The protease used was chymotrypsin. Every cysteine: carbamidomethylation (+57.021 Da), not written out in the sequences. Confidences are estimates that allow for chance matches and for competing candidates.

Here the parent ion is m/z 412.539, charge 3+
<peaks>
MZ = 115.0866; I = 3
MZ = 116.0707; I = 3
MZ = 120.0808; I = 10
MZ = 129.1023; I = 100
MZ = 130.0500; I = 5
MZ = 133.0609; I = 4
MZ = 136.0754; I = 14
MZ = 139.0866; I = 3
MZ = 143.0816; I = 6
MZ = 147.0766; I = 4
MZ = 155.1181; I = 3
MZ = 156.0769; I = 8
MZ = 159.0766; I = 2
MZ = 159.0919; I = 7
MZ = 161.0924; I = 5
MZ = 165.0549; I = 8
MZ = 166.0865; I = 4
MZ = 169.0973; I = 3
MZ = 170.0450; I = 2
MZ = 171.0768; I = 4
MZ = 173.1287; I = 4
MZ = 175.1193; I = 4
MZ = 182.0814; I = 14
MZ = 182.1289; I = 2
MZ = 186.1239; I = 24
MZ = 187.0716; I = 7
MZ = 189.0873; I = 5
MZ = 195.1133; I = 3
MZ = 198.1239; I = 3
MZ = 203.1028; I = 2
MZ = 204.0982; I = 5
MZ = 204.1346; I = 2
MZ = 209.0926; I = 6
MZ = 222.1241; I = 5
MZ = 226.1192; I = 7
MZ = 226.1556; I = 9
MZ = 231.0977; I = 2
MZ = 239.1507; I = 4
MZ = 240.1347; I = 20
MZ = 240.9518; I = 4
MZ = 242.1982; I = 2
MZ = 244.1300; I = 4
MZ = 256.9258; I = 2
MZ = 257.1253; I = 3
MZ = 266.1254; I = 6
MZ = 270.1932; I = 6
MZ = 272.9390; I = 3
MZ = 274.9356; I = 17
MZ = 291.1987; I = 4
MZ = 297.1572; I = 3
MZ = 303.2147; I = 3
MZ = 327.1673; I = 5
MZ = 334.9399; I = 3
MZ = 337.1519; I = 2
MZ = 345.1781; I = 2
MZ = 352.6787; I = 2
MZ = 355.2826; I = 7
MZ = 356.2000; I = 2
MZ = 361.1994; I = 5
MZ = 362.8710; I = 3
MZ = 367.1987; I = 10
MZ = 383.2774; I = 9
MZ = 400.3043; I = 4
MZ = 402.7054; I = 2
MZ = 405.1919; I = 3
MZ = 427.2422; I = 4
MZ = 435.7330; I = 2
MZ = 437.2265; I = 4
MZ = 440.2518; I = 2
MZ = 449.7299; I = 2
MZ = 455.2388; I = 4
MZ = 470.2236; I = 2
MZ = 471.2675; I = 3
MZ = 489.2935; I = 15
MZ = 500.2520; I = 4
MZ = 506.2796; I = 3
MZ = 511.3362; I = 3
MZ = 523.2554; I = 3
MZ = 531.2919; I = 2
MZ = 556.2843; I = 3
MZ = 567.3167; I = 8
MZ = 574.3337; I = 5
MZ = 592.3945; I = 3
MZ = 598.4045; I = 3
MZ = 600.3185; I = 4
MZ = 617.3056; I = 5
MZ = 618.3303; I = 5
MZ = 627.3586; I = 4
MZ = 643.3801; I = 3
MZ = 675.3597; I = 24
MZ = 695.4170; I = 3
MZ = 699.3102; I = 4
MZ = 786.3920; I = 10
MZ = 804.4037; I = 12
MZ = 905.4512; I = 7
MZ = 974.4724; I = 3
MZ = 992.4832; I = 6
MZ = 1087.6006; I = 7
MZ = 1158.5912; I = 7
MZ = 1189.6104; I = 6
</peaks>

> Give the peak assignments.
159.09: immonium W; 166.09: b3++; 226.12: b2-H2O; 244.13: b2; 361.20: y2; 402.71: y6++; 489.29: y3; 675.36: y5; 786.39: y6-H2O; 804.40: y6; 905.45: y7; 974.47: y8-H2O; 992.48: y8

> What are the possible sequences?
1. DKSTEGEKRW | 99%

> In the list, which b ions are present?
b2 and b3.

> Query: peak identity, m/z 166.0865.
Peak m/z 166.0865 -> b3++: the first 3 residues (DKS), charge 2+.